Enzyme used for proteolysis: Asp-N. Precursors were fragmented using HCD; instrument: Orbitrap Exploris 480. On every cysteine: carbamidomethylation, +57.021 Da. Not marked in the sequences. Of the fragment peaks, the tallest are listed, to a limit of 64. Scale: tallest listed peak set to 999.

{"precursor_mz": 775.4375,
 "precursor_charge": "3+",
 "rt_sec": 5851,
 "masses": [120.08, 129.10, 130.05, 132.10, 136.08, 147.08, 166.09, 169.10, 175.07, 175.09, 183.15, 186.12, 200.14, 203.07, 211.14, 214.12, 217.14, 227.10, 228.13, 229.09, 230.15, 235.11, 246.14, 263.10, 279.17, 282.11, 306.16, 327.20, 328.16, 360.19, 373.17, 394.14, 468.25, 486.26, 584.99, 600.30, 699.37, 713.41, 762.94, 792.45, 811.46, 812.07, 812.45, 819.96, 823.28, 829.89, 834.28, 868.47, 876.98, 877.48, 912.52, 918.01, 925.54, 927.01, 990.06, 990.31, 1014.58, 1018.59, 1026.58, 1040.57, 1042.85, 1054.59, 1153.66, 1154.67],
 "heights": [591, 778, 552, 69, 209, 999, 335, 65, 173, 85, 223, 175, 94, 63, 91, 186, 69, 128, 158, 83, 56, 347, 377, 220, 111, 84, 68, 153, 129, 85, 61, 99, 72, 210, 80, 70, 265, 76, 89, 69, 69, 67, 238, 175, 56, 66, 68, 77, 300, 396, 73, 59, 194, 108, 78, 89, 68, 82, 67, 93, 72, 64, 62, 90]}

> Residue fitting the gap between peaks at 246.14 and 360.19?
The gap equals 114.05 and corresponds to asparagine (N), which has a residue mass of 114.04.

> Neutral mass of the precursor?
Neutral mass: 2323.291 Da; formula: (m/z − 1.00728) × 3.

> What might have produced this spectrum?
DEKINVLLTKN[+0.9840]GVVNNVLNVQ (prob. 85%) / anything else (prob. 15%)

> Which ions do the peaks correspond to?
y(1)-NH3	130.05
y(1)	147.08
y(2)-H2O	228.13
y(2)	246.14
int(INV)	327.20
int(VNN)	328.16
y(3)	360.19
b(3)	373.17
b(4)-H2O	468.25
b(4)	486.26
b(5)	600.30
b(6)	699.37
b(13)²⁺	713.41
b(14)²⁺	762.94
b(7)	812.45
b(15)²⁺	819.96
b(16)-NH3²⁺	868.47
b(16)²⁺	876.98
b(16)²⁺ 13C	877.48
b(17)-NH3²⁺	918.01
b(8)	925.54
b(9)	1026.58
b(10)	1154.67